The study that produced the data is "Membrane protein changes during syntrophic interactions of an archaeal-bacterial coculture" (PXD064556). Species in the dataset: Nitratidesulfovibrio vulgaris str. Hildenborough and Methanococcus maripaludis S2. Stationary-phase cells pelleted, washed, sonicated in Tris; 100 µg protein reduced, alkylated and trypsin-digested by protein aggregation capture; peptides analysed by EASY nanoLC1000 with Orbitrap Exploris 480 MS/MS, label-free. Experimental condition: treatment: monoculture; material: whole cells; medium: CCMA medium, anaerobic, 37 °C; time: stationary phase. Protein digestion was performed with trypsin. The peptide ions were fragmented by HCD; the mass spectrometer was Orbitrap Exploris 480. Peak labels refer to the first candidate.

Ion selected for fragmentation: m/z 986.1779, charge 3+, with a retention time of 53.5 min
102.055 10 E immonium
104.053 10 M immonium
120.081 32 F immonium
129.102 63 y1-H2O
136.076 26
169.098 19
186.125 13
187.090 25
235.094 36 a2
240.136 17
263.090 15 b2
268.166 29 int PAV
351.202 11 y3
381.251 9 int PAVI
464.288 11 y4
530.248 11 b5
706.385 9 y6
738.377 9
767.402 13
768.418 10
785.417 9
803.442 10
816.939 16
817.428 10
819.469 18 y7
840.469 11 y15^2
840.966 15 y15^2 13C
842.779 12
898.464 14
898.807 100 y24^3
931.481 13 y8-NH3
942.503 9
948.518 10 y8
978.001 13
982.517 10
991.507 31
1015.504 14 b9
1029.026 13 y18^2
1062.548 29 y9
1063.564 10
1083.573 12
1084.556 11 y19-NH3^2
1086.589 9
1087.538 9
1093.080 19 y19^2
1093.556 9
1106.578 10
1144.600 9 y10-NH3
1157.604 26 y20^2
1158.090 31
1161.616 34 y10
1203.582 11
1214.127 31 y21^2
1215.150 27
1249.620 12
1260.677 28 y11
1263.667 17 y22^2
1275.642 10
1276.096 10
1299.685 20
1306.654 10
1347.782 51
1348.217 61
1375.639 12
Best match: MMPAVIEKDFDSFGKVVNELQNLGFK
Probability correct: 0.99
Close rivals: none found
Modified residues: none
Precursor error: +8.3 ppm
Share of listed intensity explained: 53%
Cleavages seen: 16 of 25
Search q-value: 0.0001
Protein match: Beta-ribofuranosylaminobenzene 5'-phosphate synthase (mptG, Q6M0J1)
Position in protein: 227-252